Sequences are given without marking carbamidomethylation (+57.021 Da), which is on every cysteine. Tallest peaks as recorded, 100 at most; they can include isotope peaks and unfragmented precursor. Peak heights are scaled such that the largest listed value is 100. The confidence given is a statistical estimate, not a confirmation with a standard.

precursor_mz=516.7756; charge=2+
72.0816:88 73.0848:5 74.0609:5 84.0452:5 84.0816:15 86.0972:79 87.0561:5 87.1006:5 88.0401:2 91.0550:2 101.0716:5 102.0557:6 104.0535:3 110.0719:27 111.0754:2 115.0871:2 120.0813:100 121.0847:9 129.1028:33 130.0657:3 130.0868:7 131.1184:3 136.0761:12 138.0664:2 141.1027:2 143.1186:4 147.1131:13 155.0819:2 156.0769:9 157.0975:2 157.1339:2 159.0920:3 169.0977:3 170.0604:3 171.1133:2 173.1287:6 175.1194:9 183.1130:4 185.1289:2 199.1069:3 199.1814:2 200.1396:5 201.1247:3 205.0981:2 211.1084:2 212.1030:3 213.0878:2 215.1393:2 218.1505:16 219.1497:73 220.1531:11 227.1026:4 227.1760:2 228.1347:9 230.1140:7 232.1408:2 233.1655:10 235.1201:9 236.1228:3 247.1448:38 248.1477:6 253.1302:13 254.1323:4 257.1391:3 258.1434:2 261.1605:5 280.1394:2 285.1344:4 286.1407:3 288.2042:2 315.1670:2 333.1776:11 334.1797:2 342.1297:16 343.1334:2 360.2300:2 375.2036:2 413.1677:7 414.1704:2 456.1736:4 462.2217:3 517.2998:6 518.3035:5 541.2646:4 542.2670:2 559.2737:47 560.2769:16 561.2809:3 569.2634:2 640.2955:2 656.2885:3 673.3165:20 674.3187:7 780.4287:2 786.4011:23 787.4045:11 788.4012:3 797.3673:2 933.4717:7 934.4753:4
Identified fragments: 120.0813 is Imm-F, 72.0816 is Imm-V, 86.0972 is Imm-L/I, 219.1497 is a2, 559.2737 is y5, 247.1448 is b2, 129.1028 is y1-18, 786.4011 is y7, 673.3165 is y6, 342.1297 is internal-PED, 560.2769 is y5+i, 218.1505 is y2, 84.0816 is Imm-K-17, 147.1131 is y1, 333.1776 is y3, 787.4045 is y7+i, 220.1531 is a2+i, 233.1655 is internal-FL-28, 121.0847 is Imm-F+i, 228.1347 is internal-LN, 413.1677 is internal-PEDA, 130.0868 is y1-17, 674.3187 is y6+i, 933.4717 is y8, 248.1477 is b2+i, 102.0557 is Imm-E, 84.0452 is Imm-E-18, 261.1605 is internal-FL, 87.0561 is Imm-N, 200.1396 is y2-18, 73.0848 is Imm-V+i, 87.1006 is Imm-L/I+i, 227.1026 is internal-PE, 456.1736 is internal-NPED, 541.2646 is y5-18, 934.4753 is y8+i, 201.1247 is y2-17, 212.1030 is internal-NP, 656.2885 is y6-17, 788.4012 is y7+2i, 462.2217 is y4, 561.2809 is y5+2i, 199.1069 is internal-PE-28, 334.1797 is y3+i, 315.1670 is y3-18, 88.0401 is Imm-D, 343.1334 is internal-PED+i, 542.2670 is y5-18+i, 360.2300 is b3, 414.1704 is internal-PEDA+i, 280.1394 is y5^2, 375.2036 is internal-FLN
Candidate: VFLNPEDAK
Confidence: 99%
Modified residues: none; Formula: C47H73N11O15; Calculated monoisotopic mass: 1031.5288 Da; Cleavages seen: 8 of 8

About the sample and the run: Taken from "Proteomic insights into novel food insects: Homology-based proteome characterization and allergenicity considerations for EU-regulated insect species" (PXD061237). Experimental condition: material: dried whole insect powder. Peptides were produced with trypsin as the protease. The instrument in this experiment was Q Exactive HF.